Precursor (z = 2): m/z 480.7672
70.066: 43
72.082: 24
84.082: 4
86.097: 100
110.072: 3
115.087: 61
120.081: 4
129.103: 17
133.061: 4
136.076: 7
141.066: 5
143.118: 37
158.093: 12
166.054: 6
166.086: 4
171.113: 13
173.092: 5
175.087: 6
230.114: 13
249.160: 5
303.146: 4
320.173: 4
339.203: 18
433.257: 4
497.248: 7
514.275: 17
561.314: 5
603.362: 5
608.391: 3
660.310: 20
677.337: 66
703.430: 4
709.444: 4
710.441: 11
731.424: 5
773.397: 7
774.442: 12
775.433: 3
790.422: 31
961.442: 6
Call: GLIYRQPN [0.99]
Formula: C43H69N13O12
Intensity explained: 65%
Bond coverage: 6 of 7
Observed mass: 959.520 Da
Order taken from the database: G1-L2
Assigned peaks:
ion	m/z
Imm-P	70.066
Imm-L/I	86.097
y(1)+	133.061
Imm-Y	136.076
a(2)+	143.118
b(2)+	171.113
y(2)+	230.114
internal YR	320.173
internal IYR	433.257
y(4)-NH3+	497.248
y(4)+	514.275
internal IYRQ	561.314
b(5)+	603.362
y(5)-NH3+	660.310
y(5)+	677.337
a(6)+	703.430
b(6)+	731.424
y(6)-NH3+	773.397
y(6)+	790.422

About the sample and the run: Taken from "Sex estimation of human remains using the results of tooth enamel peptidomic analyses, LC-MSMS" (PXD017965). The biological material was derived from Homo sapiens. The study tests whether LC-MS/MS peptidomics of tooth enamel can estimate the sex of human remains by detecting X- and Y-chromosome amelogenin peptides. Teeth from 23 individuals of different archaeological age, preservation state and tooth generation (deciduous and permanent) were acid-etched and analysed. Two teeth were etched three times in succession; the others were etched once. Recorded for this sample: material: tooth enamel (archaeological remains). There was no protease digestion in this experiment. The experiment used Q Exactive as its mass spectrometer.